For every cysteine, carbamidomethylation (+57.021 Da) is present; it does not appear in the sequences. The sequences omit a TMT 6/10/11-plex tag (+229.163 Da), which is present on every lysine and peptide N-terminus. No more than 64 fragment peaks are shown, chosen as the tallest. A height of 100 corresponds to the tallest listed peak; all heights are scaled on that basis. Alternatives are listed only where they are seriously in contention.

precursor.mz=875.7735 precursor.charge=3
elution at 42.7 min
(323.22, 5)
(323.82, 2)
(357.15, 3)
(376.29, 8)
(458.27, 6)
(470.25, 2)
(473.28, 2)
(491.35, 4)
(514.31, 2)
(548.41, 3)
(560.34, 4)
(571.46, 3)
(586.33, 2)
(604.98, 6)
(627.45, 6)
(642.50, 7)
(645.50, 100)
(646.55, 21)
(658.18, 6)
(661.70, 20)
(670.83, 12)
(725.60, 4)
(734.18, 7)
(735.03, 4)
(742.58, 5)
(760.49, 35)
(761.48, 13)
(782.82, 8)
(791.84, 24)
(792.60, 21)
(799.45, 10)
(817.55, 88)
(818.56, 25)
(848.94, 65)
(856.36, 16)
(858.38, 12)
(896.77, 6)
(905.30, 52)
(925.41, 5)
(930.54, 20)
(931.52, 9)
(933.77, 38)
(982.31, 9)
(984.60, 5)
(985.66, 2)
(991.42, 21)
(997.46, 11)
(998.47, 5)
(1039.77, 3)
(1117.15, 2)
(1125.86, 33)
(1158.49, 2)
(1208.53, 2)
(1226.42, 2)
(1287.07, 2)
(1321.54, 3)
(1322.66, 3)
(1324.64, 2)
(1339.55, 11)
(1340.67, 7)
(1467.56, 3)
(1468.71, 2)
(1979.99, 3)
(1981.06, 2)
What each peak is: y1 +K = 376.29 | y2 +D = 491.35 | y3 +G = 548.41 | y4 +P = 645.50 | y4^2+ = 323.22 | y5 +D = 760.49 | y6 +G = 817.55 | y7 +L = 930.54 | y9 +DI = 1158.49 | y16^2+ = 984.60 | b3 +SS[+79.9663]S = 571.46 | b4 +S = 658.18 | b7 +PEL = 997.46 | b9 +QT = 1226.42 | b10 +L = 1339.55 | b11 +Q = 1467.56 | b12^2+ +D = 791.84 | b14^2+ +IL = 905.30 | b15^2+ +G = 933.77 | b16^2+ +D = 991.42 | b17^2+ +P = 1039.77 | b19^2+ +GD = 1125.86 | y4-H2O = 627.45 | b4-H3PO4 = 560.34 | b9-H2O = 1208.53 | b10-NH3 = 1322.66 | b10-H2O^2+ = 661.70 | b11-H2O^2+ = 725.60 | b12-H2O^2+ = 782.82 | b16-H2O^2+ = 982.31 | b17-H3PO4 = 1979.99 | b13-H3PO4^2+ or y6-H2O = 799.45 | b14-H3PO4^2+ or a6 = 856.36 | y4 isotope = 646.55 | y5 isotope = 761.48 | y6 isotope = 818.56 | y7 isotope = 931.52 | b7 isotope = 998.47 | b10 isotope = 1340.67 | b11 isotope = 1468.71
Top candidate: SS[+79.9663]SSPELQTLQDILGDPGDK [40%] / SSS[+79.9663]SPELQTLQDILGDPGDK [20%] / S[+79.9663]SSSPELQTLQDILGDPGDK [20%] / SSSS[+79.9663]PELQTLQDILGDPGDK [15%]
Organism: Homo sapiens

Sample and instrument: This one is from Homo sapiens. Conditions of this sample: strain: ALL-5 primary acute lymphoblastic leukemia cells; material: cells (G1 phase, elutriated); health: acute lymphoblastic leukemia; medium: Iscove's Modified Dulbecco's Medium with supplements; extract: phosphopeptide enriched (TiO2 and Fe-NTA). Proteins were subjected to digestion with trypsin. Which instrument? Orbitrap Fusion Lumos. Fragments were measured at unit resolution, so match them within 0.5 m/z.